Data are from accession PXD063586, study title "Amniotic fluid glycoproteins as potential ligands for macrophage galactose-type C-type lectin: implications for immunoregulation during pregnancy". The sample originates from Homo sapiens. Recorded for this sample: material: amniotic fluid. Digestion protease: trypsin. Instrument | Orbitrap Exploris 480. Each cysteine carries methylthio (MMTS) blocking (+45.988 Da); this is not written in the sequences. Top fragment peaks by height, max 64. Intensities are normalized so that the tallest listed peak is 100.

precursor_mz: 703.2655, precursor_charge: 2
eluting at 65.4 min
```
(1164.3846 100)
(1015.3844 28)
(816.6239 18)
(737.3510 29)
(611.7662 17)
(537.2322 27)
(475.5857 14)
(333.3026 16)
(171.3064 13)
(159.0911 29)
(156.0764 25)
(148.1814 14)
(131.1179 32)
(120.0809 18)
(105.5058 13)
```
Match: IQCCETVNVCR (0.90)
Theoretical neutral mass: 1404.5151 Da; Precursor mass error: +1.0 ppm; Matched intensity: 47%; Backbone bonds with an ion: 4 of 10; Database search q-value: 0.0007; Protein match: Mucin-5AC (MUC5AC, P98088); Precursor neutral mass: 1404.516 Da
Peak identities: 537.2322 -> y4; 737.3510 -> y6; 1015.3844 -> y8; 1164.3846 -> y9